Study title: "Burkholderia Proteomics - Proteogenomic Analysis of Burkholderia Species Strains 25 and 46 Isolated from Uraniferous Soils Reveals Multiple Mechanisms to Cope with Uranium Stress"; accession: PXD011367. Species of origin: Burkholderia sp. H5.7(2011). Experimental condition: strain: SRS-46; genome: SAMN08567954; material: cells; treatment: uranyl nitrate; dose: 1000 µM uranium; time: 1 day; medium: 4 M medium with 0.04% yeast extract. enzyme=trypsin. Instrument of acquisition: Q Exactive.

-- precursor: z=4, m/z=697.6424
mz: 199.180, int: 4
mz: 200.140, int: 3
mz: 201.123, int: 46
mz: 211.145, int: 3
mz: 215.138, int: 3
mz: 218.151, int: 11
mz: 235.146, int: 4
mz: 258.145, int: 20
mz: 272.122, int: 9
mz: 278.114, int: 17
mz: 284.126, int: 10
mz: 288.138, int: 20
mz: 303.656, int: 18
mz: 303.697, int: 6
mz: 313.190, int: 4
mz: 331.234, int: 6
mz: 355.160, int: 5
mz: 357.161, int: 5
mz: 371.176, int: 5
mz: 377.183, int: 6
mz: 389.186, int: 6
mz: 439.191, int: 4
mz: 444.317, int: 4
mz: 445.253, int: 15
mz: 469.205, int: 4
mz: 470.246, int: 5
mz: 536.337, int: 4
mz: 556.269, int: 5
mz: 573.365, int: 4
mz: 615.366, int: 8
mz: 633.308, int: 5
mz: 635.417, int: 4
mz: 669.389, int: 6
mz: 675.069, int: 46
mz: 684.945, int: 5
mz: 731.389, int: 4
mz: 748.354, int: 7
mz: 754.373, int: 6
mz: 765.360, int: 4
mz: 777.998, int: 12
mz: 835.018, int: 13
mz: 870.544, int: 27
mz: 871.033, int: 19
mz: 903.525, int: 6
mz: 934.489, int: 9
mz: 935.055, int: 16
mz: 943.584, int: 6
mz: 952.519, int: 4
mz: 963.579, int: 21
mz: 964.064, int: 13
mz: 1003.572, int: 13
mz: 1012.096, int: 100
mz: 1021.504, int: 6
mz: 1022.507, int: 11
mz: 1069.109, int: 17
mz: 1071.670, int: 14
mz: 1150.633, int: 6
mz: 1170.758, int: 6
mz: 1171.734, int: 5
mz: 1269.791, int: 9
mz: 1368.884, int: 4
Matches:
#1 TVGMVYNPGEANSVVVVKELKELLAK (50%)
#2 TVGMVYNPGEANSVVVVKELKEILAK (50%)
Observed mass: 2786.540 Da
Assignments under the best match: y2-H2O 200.140; b2 201.123; y2 218.151; b3 258.145; internal-YN 278.114; internal-PGE 284.126; internal-VGM 288.138; y3 331.234; internal-PGEA 355.160; b4-H2O 371.176; internal-VYN 377.183; b4 389.186; y4 444.317; internal-PGEAN 469.205; b5-H2O 470.246; y9^2+ 536.337; y5 573.365; b6-H2O 633.308; y11^2+ 635.417; y19^3+ 675.069; y12^2+ 684.945; b7 765.360; y14^2+ 777.998; y15^2+ 835.018; y16^2+ 870.544; y17^2+ 935.055; y8 943.584; y18^2+ 963.579; y19-NH3^2+ 1003.572; y19^2+ 1012.096; y20^2+ 1069.109; y9 1071.670; y21^2+ 1150.633; y10 1170.758; y11 1269.791; y12 1368.884